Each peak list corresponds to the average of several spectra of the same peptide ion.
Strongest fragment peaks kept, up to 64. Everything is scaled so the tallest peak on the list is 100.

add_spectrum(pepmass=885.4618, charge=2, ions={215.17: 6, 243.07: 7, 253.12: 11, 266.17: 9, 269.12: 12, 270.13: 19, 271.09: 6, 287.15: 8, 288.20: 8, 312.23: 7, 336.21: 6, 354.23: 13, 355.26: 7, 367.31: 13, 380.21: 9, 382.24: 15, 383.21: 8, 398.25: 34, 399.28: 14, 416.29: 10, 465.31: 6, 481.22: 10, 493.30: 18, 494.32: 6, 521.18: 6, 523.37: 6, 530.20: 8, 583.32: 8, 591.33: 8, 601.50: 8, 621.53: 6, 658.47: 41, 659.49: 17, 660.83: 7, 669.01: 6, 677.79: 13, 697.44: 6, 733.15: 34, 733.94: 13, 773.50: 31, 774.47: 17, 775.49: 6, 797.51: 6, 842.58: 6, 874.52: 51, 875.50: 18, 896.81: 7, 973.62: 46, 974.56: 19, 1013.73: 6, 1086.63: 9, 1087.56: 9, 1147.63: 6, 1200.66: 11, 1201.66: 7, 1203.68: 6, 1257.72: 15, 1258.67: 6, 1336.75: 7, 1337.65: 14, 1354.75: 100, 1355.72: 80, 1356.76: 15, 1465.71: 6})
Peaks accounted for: {"266.17": "y2", "270.13": "b2-H2O", "288.20": "b2", "367.31": "y3", "398.25": "b3-H2O", "416.29": "b3", "583.32": "y5-H2O", "601.50": "y5", "658.47": "y6", "659.49": "y6 iso1", "669.01": "y13-H2O(2+)", "677.79": "y13(2+)", "733.15": "y14-H2O(2+)", "773.50": "y7", "774.47": "y7 iso1", "797.51": "b7", "874.52": "y8", "875.50": "y8 iso1", "973.62": "y9", "974.56": "y9 iso1", "1086.63": "y10", "1200.66": "y11", "1201.66": "y11 iso1", "1257.72": "y12", "1258.67": "y12 iso1", "1336.75": "y13-H2O", "1354.75": "y13", "1355.72": "y13 iso1"}
Proposed sequence: WTQPGNIVTN(+0.98)GAYTL(+6.02)K
How sure: 99%
Modified residues: deamidation on N10 and a heavy SILAC label on L15
Protein: Periplasmic oligopeptide-binding protein OppA (oppA, P23843)
Order taken from the database: W1-T2, A12-Y13, L15-K16

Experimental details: Sample origin: Escherichia coli. The peptide ions were fragmented by HCD. Fragment m/z values are accurate only to about 0.5.